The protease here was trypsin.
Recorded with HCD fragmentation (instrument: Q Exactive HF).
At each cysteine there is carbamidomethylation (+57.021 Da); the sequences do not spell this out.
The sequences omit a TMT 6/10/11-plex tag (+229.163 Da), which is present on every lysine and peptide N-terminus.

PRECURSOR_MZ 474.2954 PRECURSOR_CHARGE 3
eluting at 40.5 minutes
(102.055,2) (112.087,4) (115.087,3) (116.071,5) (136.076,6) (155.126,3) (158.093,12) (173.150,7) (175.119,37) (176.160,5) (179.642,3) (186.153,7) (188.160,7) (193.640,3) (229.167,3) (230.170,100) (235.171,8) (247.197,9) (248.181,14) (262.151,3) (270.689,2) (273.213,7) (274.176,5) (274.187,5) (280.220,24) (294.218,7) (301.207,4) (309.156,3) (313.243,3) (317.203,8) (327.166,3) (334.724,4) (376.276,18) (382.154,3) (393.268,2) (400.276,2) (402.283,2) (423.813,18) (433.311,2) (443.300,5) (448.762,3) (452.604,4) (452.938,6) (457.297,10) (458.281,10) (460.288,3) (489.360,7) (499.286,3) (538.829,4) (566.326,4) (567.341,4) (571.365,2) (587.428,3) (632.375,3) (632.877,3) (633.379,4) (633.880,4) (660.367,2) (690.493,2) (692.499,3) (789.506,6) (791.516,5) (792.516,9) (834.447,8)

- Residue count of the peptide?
  Its length is 8 residues.

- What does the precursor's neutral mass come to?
  1419.864 Da. Working: subtract the proton mass 1.00728 from the m/z, then multiply by 3.

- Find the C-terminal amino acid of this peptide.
  R, that is, arginine.

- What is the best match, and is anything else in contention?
  KPTQYGIR
Est. probability: 99%

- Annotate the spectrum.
  112.09 Imm-R-NH3, 136.08 Imm-Y, 158.09 y1-NH3+, 175.12 y1+, 230.17 intact tag, 294.22 b1++, 393.27 b3++, 457.30 b4++, 538.83 b5++, 567.34 b6++, 587.43 b1+, 834.45 y7+

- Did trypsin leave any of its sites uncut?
  No missed sites.

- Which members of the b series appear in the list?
  b1, b3, b4, b5 and b6.

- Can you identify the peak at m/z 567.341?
  At m/z 567.341: b6++, corresponding to the first 6 residues (KPTQYG), charge 2+.